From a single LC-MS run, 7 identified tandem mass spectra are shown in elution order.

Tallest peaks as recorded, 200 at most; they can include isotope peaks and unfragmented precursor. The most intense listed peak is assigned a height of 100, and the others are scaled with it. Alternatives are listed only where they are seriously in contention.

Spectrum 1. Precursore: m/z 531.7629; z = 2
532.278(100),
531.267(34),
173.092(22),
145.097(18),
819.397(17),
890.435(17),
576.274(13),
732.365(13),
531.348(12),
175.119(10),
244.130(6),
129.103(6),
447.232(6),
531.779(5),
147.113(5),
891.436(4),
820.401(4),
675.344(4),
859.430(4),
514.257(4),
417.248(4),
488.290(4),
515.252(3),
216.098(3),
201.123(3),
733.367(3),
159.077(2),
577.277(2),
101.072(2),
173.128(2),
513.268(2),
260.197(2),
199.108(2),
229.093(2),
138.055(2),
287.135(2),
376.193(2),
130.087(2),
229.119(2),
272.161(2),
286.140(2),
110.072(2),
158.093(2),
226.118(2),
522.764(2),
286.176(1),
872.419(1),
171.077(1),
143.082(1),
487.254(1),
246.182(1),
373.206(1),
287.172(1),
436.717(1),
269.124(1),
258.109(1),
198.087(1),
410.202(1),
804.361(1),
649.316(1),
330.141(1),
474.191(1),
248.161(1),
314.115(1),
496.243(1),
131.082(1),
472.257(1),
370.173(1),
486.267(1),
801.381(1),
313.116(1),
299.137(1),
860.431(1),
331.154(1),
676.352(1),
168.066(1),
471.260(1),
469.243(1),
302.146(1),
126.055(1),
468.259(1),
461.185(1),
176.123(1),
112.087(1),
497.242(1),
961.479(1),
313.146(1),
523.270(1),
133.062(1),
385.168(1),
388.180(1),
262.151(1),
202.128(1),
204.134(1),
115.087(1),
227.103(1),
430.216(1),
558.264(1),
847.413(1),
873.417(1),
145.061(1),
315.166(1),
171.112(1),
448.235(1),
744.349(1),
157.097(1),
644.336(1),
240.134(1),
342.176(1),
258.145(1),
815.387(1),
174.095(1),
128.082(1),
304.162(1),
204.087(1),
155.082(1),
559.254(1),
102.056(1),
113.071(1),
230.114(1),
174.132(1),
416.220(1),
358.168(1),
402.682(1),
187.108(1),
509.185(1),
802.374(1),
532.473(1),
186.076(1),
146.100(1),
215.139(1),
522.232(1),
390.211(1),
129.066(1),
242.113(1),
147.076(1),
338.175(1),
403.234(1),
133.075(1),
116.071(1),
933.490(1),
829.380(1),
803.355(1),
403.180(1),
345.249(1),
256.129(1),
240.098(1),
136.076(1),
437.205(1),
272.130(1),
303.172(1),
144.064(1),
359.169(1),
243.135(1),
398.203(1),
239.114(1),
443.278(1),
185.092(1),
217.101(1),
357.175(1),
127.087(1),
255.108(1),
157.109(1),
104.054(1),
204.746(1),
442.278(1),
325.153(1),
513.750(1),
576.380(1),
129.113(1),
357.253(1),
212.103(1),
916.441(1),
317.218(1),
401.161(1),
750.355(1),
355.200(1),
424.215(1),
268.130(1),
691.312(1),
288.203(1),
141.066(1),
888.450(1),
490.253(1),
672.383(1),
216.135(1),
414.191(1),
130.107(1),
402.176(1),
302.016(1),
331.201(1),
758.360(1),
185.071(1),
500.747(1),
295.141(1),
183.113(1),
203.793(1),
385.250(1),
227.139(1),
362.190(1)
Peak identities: 102.056 = imm E, 112.087 = imm R-NH3, 115.087 = int. AA-CO, 129.103 = int. GV-CO, 129.113 = imm R, 130.107 = int. GV-CO isotope, 131.082 = int. AS-CO, 141.066 = int. AS-H2O, 143.082 = int. AA, 145.061 = int. SG, 145.097 = a2, 146.100 = a2 isotope, 155.082 = b2-H2O, 157.097 = int. GV, 157.109 = y1-H2O, 158.093 = y1-NH3, 159.077 = int. AS, 173.092 = b2, 174.095 = b2 isotope, 175.119 = y1, 176.123 = y1 isotope, 198.087 = int. ASG-H2O, 201.123 = int. VE-CO, 202.128 = int. VE-CO isotope, 212.103 = int. AAS-H2O, 216.098 = int. ASG, 216.135 = a3, 217.101 = int. ASG isotope, 226.118 = b3-H2O, 229.119 = int. VE, 230.114 = int. AAS, 244.130 = b3, 262.151 = y2, 268.130 = int. GVE-H2O, 286.140 = int. GVE, 287.135 = int. AASG, 315.166 = int. ASGV, 338.175 = y6^2, 357.175 = int. GVEA, 370.173 = b5-H2O, 376.193 = y3, 388.180 = b5, 410.202 = y8^2, 436.717 = y9-H2O^2, 437.205 = y9-NH3^2, 447.232 = y4, 448.235 = y4 isotope, 469.243 = b6-H2O, 487.254 = b6, 558.264 = y5-H2O, 559.254 = y5-NH3, 576.274 = y5, 577.277 = y5 isotope, 675.344 = y6, 676.352 = y6 isotope, 732.365 = y7, 733.367 = y7 isotope, 801.381 = b9, 802.374 = y8-NH3, 819.397 = y8, 820.401 = y8 isotope, 872.419 = y9-H2O, 873.417 = y9-H2O isotope, 890.435 = y9, 891.436 = y9 isotope, 961.479 = y10
ID: TAASGVEANSR
Confidence in the match: very strong, 99%
Alternatives: none in contention
Formula: C41H71N15O18
Precursor mass error: +1.0 ppm
Taxon: Homo sapiens

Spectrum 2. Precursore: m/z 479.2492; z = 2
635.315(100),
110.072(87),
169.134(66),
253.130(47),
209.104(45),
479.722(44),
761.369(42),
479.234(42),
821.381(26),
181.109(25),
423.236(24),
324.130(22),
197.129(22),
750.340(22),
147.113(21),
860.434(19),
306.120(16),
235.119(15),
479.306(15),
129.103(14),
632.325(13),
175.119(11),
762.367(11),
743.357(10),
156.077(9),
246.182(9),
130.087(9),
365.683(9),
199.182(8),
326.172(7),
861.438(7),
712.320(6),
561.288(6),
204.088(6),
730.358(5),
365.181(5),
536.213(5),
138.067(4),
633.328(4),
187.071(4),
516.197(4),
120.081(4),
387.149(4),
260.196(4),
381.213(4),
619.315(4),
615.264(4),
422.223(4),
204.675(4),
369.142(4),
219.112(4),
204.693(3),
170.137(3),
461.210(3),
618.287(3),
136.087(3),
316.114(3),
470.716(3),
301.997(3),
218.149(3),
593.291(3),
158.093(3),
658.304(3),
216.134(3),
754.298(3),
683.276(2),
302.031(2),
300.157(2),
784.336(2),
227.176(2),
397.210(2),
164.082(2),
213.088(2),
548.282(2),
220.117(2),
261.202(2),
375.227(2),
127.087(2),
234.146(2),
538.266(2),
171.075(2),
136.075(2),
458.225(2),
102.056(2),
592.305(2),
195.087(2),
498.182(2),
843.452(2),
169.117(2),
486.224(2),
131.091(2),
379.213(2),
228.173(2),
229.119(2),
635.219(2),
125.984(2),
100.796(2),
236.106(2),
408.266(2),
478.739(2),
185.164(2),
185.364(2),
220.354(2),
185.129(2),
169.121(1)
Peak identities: 102.056 = imm E, 129.103 = y1-H2O, 130.087 = y1-NH3, 131.091 = y1-NH3 isotope, 147.113 = y1, 169.134 = a2, 170.137 = a2 isotope, 197.129 = b2, 228.173 = y2-H2O, 246.182 = y2, 300.157 = int. VEA, 316.114 = int. GEE, 326.172 = b3, 375.227 = y3, 387.149 = int. EAGE, 397.210 = b4, 561.288 = y5, 632.325 = y6, 633.328 = y6 isotope, 712.320 = b7, 743.357 = y7-H2O, 761.369 = y7, 762.367 = y7 isotope, 860.434 = y8, 861.438 = y8 isotope
ID: PVEAGEEVK
Confidence in the match: very strong, 99%
Alternatives: none in contention
Formula: C41H68N10O16
Precursor mass error: +2.5 ppm
Taxon: Homo sapiens

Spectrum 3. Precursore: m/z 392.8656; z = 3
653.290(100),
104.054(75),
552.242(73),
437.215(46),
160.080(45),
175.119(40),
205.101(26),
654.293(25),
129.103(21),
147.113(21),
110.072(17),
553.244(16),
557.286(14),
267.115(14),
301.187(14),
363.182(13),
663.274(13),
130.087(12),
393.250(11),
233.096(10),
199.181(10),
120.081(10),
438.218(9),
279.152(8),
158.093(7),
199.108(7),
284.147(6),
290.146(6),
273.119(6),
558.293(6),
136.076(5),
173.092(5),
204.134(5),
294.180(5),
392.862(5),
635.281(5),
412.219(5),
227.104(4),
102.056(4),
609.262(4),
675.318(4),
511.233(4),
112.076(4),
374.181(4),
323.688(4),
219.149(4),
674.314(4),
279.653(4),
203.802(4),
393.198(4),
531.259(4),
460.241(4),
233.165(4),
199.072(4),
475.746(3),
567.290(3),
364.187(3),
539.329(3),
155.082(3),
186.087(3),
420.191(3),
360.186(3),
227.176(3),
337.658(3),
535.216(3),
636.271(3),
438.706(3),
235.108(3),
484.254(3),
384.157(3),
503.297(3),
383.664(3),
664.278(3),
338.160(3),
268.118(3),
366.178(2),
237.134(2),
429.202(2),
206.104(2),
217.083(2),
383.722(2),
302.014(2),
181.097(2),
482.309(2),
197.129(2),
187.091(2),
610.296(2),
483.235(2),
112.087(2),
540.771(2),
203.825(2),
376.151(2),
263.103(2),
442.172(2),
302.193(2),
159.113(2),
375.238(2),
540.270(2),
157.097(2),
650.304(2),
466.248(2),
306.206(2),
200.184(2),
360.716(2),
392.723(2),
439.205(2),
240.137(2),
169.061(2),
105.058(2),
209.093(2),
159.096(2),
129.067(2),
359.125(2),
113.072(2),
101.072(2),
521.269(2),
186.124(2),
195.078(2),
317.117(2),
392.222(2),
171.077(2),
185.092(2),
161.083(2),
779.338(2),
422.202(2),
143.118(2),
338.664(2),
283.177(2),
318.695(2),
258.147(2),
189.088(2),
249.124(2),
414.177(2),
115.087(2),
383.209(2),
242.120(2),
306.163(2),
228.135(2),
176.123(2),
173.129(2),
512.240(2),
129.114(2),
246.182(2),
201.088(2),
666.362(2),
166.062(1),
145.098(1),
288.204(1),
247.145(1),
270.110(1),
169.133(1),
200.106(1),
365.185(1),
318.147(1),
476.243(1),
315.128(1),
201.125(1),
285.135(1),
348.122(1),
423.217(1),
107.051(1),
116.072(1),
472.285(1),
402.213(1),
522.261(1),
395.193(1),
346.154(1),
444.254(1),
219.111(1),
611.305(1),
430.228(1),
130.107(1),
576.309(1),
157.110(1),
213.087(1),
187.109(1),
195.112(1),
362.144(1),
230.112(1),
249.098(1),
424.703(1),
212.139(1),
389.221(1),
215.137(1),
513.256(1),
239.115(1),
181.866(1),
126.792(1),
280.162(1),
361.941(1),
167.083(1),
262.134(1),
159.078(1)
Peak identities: 102.056 = imm E, 110.072 = imm H, 120.081 = imm F, 129.103 = y1-H2O, 130.087 = y1-NH3, 130.107 = y1-H2O isotope, 147.113 = y1, 186.124 = y2-H2O, 187.109 = y2-NH3, 199.108 = a2, 204.134 = y2, 209.093 = b2-H2O, 227.104 = b2, 283.177 = y3-H2O, 284.147 = y5^2, 301.187 = y3, 302.193 = y3 isotope, 365.185 = b6-H2O^2, 374.181 = b6^2, 392.862 = precursor^3, 393.198 = precursor^3 isotope, 402.213 = y7^2, 412.219 = y4-H2O, 430.228 = y4, 438.706 = b7^2, 439.205 = b7^2 isotope, 475.746 = y8^2, 476.243 = y8^2 isotope, 483.235 = a4, 511.233 = b4, 512.240 = b4 isotope, 531.259 = y9-H2O^2, 540.270 = y9^2, 540.771 = y9^2 isotope, 567.290 = y5, 610.296 = b5, 611.305 = b5 isotope, 666.362 = y6
ID: PEFHVHEPGK
Confidence in the match: strong, 95%
Alternatives: none in contention
Formula: C54H77N15O15
Precursor mass error: +2.2 ppm
Taxon: Homo sapiens

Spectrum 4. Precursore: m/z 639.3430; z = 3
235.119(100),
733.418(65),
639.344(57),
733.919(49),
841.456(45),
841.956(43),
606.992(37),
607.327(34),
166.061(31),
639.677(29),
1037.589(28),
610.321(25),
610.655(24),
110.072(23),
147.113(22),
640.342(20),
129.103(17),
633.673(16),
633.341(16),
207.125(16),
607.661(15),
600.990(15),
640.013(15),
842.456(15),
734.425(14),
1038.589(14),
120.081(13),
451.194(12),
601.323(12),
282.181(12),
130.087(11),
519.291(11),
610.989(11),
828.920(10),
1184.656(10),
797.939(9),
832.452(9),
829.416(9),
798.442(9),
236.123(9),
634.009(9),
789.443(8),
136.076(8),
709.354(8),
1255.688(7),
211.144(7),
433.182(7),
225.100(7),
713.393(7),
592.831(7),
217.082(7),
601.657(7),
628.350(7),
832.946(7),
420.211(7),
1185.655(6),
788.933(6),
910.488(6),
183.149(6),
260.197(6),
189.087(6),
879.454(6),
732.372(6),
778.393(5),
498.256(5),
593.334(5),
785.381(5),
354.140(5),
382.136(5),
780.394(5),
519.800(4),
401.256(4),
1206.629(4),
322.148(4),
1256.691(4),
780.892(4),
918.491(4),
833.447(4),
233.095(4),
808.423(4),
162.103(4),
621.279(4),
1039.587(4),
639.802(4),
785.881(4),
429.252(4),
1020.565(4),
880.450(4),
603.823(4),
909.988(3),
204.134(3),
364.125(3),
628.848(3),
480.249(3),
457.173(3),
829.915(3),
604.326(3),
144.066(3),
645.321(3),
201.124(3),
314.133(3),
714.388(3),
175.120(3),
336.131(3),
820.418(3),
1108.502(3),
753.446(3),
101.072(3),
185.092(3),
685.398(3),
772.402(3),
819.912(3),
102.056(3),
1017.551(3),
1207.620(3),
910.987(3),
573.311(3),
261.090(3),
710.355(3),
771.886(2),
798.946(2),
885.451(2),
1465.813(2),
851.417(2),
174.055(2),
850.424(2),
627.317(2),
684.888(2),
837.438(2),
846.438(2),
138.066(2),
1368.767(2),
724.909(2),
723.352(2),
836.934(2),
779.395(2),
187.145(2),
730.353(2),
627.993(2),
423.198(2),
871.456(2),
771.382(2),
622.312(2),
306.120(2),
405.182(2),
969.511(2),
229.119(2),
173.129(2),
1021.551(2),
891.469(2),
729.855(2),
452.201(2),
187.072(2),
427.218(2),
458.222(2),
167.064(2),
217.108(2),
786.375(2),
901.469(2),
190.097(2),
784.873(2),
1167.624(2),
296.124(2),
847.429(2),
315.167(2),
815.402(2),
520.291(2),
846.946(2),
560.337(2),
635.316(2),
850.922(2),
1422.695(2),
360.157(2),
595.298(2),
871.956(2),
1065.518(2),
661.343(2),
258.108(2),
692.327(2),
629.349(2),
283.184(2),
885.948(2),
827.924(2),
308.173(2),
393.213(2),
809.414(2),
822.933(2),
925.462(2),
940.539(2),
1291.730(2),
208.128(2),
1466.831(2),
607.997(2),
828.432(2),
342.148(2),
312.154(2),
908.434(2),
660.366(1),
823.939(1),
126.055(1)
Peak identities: 102.056 = imm E, 110.072 = imm H, 120.081 = imm F, 129.103 = y1-H2O, 130.087 = y1-NH3, 147.113 = y1, 183.149 = int. PL-CO, 189.087 = int. SE-CO, 207.125 = a2, 208.128 = a2 isotope, 211.144 = int. PL, 217.082 = int. SE, 217.108 = b2-H2O, 225.100 = int. HS, 235.119 = b2, 236.123 = b2 isotope, 260.197 = y2, 282.181 = int. PLA, 283.184 = int. PLA isotope, 296.124 = int. SEP-H2O, 314.133 = int. SEP, 322.148 = b3, 336.131 = int. HSE-H2O, 354.140 = int. HSE, 423.198 = a4, 427.218 = int. SEPL, 429.252 = int. PLAF, 433.182 = b4-H2O, 451.194 = b4, 452.201 = b4 isotope, 519.291 = y11^2, 592.831 = y12^2, 593.334 = y12^2 isotope, 606.992 = y18^3, 607.327 = y18^3 isotope, 607.661 = y18^3 2nd isotope, 607.997 = y18^3 3rd isotope, 628.350 = y13^2, 628.848 = y13^2 isotope, 629.349 = y13^2 2nd isotope, 633.341 = precursor-H2O^3, 633.673 = precursor-H2O^3 isotope, 634.009 = precursor-H2O^3 2nd isotope, 639.344 = precursor^3, 639.677 = precursor^3 isotope, 640.013 = precursor^3 2nd isotope, 640.342 = precursor^3 3rd isotope, 661.343 = b6, 684.888 = y14^2, 713.393 = y8, 724.909 = y15-NH3^2, 732.372 = b7, 733.418 = y15^2, 733.919 = y15^2 isotope, 734.425 = y15^2 2nd isotope, 771.886 = b16^2, 788.933 = y16-H2O^2, 797.939 = y16^2, 798.442 = y16^2 isotope, 798.946 = y16^2 2nd isotope, 819.912 = b17-H2O^2, 820.418 = b17-H2O^2 isotope, 828.920 = b17^2, 829.416 = b17^2 isotope, 829.915 = b17^2 2nd isotope, 832.452 = y17-H2O^2, 832.946 = y17-H2O^2 isotope, 833.447 = y17-H2O^2 2nd isotope, 841.456 = y17^2, 841.956 = y17^2 isotope, 842.456 = y17^2 2nd isotope, 885.451 = b18^2, 885.948 = b18^2 isotope, 901.469 = y18-NH3^2, 909.988 = y18^2, 910.488 = y18^2 isotope, 910.987 = y18^2 2nd isotope, 940.539 = y10, 1020.565 = y11-NH3, 1037.589 = y11, 1038.589 = y11 isotope, 1039.587 = y11 2nd isotope, 1167.624 = y12-NH3, 1184.656 = y12, 1185.655 = y12 isotope, 1255.688 = y13, 1256.691 = y13 isotope, 1368.767 = y14, 1465.813 = y15
ID: PHSEPLAFPARPGGAGNIK
Confidence in the match: very strong, 99%
Alternatives: none in contention
Formula: C86H134N26O24
Precursor mass error: +0.4 ppm
Taxon: Homo sapiens

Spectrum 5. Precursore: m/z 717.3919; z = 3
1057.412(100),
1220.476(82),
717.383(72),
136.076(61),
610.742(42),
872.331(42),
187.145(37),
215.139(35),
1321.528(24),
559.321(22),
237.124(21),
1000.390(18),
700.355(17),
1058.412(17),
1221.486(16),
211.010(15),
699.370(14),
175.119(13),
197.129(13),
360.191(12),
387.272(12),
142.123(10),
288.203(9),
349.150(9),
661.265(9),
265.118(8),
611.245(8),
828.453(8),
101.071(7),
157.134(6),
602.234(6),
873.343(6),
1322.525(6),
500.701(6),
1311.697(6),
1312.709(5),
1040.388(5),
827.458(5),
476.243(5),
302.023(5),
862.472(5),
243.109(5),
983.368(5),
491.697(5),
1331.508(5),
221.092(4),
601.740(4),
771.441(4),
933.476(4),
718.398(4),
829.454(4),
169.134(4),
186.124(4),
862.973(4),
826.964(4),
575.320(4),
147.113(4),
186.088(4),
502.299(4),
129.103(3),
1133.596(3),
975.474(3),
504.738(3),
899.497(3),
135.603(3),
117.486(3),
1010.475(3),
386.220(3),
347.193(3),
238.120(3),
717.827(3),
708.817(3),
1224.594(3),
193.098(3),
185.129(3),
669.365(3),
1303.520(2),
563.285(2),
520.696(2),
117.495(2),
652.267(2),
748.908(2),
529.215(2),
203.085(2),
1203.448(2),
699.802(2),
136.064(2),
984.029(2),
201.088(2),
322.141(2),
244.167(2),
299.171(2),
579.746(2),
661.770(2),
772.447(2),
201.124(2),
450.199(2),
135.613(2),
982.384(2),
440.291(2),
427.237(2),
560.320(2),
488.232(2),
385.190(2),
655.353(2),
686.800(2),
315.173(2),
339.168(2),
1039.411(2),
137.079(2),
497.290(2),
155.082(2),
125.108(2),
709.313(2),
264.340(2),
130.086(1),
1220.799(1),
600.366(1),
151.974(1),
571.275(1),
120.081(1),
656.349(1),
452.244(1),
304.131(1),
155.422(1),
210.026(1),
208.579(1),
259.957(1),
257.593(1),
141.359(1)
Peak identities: 101.071 = imm Q, 157.134 = a2, 175.119 = y1, 185.129 = b2, 299.171 = b3, 386.220 = y7^2, 427.237 = b4, 476.243 = y4, 575.320 = y5, 748.908 = y15^2, 771.441 = y7, 772.447 = y7 isotope, 826.964 = y17^2, 828.453 = y8, 829.454 = y8 isotope, 862.472 = y18^2, 862.973 = y18^2 isotope, 899.497 = y9, 1311.697 = y13, 1312.709 = y13 isotope
ID: AINQAGVGKPSDLAGPVVAETR
Confidence in the match: strong, 85%
Alternatives: none in contention
Formula: C92H156N28O31
Precursor mass error: +2.2 ppm
Taxon: Homo sapiens

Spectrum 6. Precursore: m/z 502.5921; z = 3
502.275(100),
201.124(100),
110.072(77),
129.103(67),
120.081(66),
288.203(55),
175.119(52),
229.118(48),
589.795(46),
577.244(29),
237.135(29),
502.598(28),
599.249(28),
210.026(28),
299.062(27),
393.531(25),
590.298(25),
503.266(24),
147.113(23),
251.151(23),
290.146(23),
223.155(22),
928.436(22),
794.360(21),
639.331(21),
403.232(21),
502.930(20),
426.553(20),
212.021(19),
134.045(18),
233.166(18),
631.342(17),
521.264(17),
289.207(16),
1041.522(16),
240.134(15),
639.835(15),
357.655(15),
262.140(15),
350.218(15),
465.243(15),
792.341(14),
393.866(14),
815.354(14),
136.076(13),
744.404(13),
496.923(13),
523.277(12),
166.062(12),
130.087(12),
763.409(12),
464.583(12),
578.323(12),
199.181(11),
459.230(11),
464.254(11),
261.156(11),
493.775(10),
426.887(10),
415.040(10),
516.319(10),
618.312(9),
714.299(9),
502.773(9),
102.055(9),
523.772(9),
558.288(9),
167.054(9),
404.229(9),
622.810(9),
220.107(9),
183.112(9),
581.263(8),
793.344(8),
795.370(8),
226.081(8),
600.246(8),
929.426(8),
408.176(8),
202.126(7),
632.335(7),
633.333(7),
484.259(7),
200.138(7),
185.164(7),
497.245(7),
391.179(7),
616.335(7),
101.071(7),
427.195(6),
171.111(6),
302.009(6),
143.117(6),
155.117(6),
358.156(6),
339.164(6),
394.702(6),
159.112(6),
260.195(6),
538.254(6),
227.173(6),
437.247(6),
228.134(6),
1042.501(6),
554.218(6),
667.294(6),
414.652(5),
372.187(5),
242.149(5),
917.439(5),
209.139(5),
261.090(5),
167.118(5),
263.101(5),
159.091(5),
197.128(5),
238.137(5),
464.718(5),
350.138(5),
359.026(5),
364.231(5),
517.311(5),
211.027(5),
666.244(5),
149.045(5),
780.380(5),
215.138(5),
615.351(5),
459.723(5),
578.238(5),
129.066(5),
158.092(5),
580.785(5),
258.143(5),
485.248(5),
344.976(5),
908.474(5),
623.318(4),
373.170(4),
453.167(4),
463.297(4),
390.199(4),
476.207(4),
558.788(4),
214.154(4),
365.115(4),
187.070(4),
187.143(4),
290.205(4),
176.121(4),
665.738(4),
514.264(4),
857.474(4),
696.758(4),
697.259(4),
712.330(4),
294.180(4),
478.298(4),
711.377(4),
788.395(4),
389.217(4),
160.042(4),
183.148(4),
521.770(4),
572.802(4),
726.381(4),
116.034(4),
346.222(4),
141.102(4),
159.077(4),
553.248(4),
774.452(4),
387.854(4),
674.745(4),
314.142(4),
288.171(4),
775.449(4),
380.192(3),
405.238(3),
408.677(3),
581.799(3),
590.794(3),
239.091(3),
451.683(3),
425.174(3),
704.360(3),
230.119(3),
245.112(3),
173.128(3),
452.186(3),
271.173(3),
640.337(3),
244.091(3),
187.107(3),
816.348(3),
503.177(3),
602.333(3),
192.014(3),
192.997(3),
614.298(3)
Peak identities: 102.055 = imm E, 110.072 = imm H, 116.034 = y1-H2O, 134.045 = y1, 201.124 = a2, 202.126 = a2 isotope, 229.118 = b2, 230.119 = b2 isotope, 245.112 = y2-NH3, 262.140 = y2, 350.218 = int. LVH, 357.655 = y6^2, 358.156 = y6^2 isotope, 364.231 = int. HII, 373.170 = y3-H2O, 391.179 = y3, 393.531 = y10^3, 393.866 = y10^3 isotope, 408.176 = y7^2, 408.677 = y7^2 isotope, 425.174 = int. THGE, 426.553 = y11^3, 426.887 = y11^3 isotope, 464.718 = y8^2, 465.243 = b4, 493.775 = b9^2, 496.923 = precursor-NH3^3, 521.264 = y9^2, 521.770 = y9^2 isotope, 558.288 = b10^2, 558.788 = b10^2 isotope, 577.244 = y5, 578.323 = b5, 580.785 = y10-H2O^2, 589.795 = y10^2, 590.298 = y10^2 isotope, 590.794 = y10^2 2nd isotope, 614.298 = b11-NH3^2, 622.810 = b11^2, 639.331 = y11^2, 639.835 = y11^2 isotope, 640.337 = y11^2 2nd isotope, 714.299 = y6, 774.452 = b7-H2O, 775.449 = b7-H2O isotope, 815.354 = y7, 928.436 = y8, 1041.522 = y9
ID: N(+0.98)LVHIITHGEEKD
Confidence in the match: very strong, 98%
Alternatives: none in contention
Formula: C65H104N18O23
Precursor mass error: +1.5 ppm
Taxon: Homo sapiens

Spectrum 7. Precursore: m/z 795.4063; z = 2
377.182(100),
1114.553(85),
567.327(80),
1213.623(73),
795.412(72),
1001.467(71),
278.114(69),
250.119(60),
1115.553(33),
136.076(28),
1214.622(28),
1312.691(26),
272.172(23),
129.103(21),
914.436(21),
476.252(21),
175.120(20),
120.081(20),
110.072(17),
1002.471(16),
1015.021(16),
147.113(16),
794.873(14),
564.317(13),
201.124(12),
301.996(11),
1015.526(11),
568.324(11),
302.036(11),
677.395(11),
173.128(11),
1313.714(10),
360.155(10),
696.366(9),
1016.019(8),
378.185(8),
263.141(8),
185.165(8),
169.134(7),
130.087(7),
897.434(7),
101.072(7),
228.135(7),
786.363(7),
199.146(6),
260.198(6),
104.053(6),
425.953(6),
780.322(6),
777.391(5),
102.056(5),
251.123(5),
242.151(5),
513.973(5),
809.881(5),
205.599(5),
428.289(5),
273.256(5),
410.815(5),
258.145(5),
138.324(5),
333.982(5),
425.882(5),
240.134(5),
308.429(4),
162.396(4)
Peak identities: 102.056 = imm E, 136.076 = imm Y, 173.128 = int. LS-CO, 175.120 = y1, 199.146 = int. VV, 201.124 = int. LS, 250.119 = a2, 251.123 = a2 isotope, 263.141 = int. YV, 272.172 = y2, 278.114 = b2, 360.155 = b3-NH3, 377.182 = b3, 378.185 = b3 isotope, 476.252 = b4, 567.327 = y5, 696.366 = y6, 914.436 = y7, 1001.467 = y8, 1002.471 = y8 isotope, 1114.553 = y9, 1115.553 = y9 isotope, 1213.623 = y10, 1214.622 = y10 isotope, 1312.691 = y11
ID: NYVVLSW(+31.99)EPPTPR
Confidence in the match: strong, 90%
Alternatives: none in contention
Formula: C73H108N18O22
Precursor mass error: +6.0 ppm
Taxon: Homo sapiens

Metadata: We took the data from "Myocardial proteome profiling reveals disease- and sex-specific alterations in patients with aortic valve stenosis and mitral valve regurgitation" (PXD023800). The sample was sourced from Homo sapiens. Sample conditions: run type: pooled QC; method: Q Exactive HF-X, label-free data-dependent acquisition, unfractionated. The digesting enzyme was trypsin. Note that fragmentation was by HCD.